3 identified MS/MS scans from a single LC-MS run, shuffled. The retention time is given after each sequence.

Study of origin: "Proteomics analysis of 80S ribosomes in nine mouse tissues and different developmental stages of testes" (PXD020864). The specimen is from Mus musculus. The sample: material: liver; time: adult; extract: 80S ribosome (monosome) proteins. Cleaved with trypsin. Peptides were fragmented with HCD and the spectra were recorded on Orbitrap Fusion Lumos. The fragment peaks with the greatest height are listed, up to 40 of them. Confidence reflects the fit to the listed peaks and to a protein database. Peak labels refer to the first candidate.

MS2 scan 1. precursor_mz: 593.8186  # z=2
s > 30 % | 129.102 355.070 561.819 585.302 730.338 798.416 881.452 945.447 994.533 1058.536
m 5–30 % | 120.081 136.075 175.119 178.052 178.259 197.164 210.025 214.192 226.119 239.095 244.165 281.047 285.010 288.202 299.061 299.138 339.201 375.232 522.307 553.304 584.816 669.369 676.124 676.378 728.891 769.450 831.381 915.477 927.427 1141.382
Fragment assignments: 175.119 (y_1 +R), 288.202 (y_2 +L), 375.232 (y_3 +S), 522.307 (y_4 +F), 669.369 (y_5 +F), 798.416 (y_6 +E), 945.447 (y_7 +M(+15.99)), 1058.536 (y_8 +I), 881.452 (y_7-CH4SO), 927.427 (y_7-H2O), 994.533 (y_8-CH4SO), 214.192 (a_2), 561.819 (parent-CH4SO(2+)), 584.816 (parent-H2O(2+)), 585.302 (parent-NH3(2+)), 120.081 (immonium F)
Proposed peptides:
1) KIM(+15.99)EFFSLR | 0.99
RT (min): 52.6

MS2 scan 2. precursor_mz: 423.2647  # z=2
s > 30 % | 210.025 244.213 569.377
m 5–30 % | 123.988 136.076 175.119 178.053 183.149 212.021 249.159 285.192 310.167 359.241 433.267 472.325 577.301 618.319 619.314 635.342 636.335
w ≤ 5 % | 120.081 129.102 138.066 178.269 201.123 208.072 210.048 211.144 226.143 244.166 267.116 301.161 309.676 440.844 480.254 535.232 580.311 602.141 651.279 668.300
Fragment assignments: 175.119 (y_1 +R), 359.241 (y_3 +AI), 472.325 (y_4 +I), 569.377 (y_5 +P), 285.192 (y_5(2+)), 249.159 (a_2), 136.076 (immonium Y)
Proposed peptides:
1) LYPIAIR | 0.95
RT (min): 47.9

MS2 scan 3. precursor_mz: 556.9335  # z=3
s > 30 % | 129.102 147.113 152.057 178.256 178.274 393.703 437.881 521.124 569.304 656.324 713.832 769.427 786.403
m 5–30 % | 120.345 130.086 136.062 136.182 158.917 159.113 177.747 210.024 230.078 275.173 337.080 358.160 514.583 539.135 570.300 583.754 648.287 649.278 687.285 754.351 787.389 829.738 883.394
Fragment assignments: 147.113 (y_1 +K), 275.173 (y_2 +Q), 786.403 (y_7), 393.703 (y_7(2+)), 656.324 (y_11(2+)), 437.881 (y_11(3+)), 713.832 (y_12(2+) +D), 358.160 (b_3 +(+42.01)-SLD), 883.394 (b_7), 583.754 (b_10(2+) +PDA), 648.287 (b_11(2+) +E), 129.102 (y_1-H2O), 130.086 (y_1-NH3)
Proposed peptides:
1) (+42.01)-SLDMKEHPDAEVQK | 0.99
RT (min): 32.6